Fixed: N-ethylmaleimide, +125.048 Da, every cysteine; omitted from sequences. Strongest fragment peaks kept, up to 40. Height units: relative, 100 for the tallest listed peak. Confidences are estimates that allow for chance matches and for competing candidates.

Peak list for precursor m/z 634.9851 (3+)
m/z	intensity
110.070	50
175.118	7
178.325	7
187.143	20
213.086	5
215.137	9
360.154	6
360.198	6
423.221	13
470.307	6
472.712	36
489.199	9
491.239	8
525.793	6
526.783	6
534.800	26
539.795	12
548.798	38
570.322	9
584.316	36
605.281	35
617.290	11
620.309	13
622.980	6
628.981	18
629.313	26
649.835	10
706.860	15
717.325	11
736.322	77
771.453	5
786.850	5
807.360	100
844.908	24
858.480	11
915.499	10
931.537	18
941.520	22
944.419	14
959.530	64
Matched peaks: y1+ (175.118) | y3+ (360.198) | y4+ (491.239) | y5+ (605.281) | y6+ (736.322) | y7+ (807.360) | y8+ (944.419) | y8++ (472.712) | y13++ (717.325) | y15++ (844.908) | b2+ (215.137) | b4+ (470.307) | b7+ (771.453) | b8+ (858.480) | b9+ (959.530) | b10++ (548.798) | b11++ (584.316) | b12++ (649.835) | b13++ (706.860) | y6-NH3++ (360.154) | b9-H2O+ (941.520) | b10-H2O++ (539.795) | a2+ (187.143) | a9+ (931.537) | precursor-H2O+++ (628.981) | precursor-NH3+++ (629.313) | imm H (110.070)
Candidates, best first: {"TLVRPGFSTHAMNMGQR": "99%"}
PTMs: none
Chemical formula: C80H131N27O23S2
Theoretical neutral mass: 1901.9353 Da
Mass error: -0.9 ppm
Matched intensity: 84%
Backbone bonds with an ion: 11 of 16
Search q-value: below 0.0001
Termini: one end was not made by the enzyme
Order taken from the database: T1-L2, V3-R4, P5-F7, G15-Q16

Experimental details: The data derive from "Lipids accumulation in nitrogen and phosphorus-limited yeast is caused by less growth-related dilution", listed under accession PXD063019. Organisms in this study: Yarrowia lipolytica and Rhodotorula toruloides. Conditions of this sample: strain: IFO0880; material: cells; method: label-free data-dependent acquisition, Orbitrap Fusion Lumos. Digestion of the proteins employed trypsin. Method used for fragmentation: HCD.